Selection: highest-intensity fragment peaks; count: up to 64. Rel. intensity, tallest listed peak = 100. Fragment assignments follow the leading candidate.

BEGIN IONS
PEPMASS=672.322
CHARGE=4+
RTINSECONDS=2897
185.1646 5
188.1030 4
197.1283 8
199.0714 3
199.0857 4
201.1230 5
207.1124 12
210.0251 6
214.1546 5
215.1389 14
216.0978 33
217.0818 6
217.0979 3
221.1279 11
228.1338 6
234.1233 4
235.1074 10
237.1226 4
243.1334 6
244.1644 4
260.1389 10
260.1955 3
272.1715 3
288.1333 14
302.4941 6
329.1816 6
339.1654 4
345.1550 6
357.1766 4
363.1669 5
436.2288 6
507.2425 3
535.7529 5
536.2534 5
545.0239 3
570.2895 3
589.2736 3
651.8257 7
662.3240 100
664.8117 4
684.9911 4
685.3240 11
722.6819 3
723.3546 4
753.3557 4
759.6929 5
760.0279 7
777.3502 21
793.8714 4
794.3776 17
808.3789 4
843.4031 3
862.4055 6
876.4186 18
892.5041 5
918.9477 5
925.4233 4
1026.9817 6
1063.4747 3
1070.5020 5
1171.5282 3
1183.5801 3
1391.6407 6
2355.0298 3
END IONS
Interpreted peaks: 662.3240 is y5, 216.0978 is internal SQ, 777.3502 is y6, 876.4186 is y7, 794.3776 is y19+++, 288.1333 is b3-H2O, 215.1389 is internal EL-CO, 207.1124 is internal FS-CO, 235.1074 is internal FS, 329.1816 is internal SQL, 436.2288 is y3, 345.1550 is internal FSQ-H2O, 243.1334 is internal EL, 1026.9817 is y16++, 862.4055 is y13++, 217.0818 is internal SE, 201.1230 is internal LS, 363.1669 is internal FSQ, 1070.5020 is y8, 918.9477 is y14++, 535.7529 is y8++, 536.2534 is y8++ isotope, 793.8714 is y12++, 684.9911 is y16+++, 188.1030 is internal SQ-CO, 1183.5801 is y9, 217.0979 is internal FS-H2O, 843.4031 is y20+++, 199.0714 is internal SE-H2O, 722.6819 is y17+++
Best hit: GTFSQLSELHC[Carbamidomethyl]DKLH[Carbamidomethyl]VDPENFR
Conf.: very likely, 90%
PTMs: carbamidomethylation on C11 and carbamidomethylation on H15
Elemental formula: C116H176N34O38S
Matched intensity: 67%
Cleavages seen: 13 of 21
From protein: Hemoglobin subunit delta (HBD, P02042)
Protein positions: 84-105
Taxon: Homo sapiens
Observed mass: 2685.259 Da
Residues whose order the peaks leave open: G1-T2, S4-Q5, S7-E8, C11-K13, P18-E19, N20-R22

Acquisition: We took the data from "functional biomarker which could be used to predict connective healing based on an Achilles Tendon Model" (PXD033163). The origin of the sample is Homo sapiens. enzyme=trypsin. These are HCD spectra.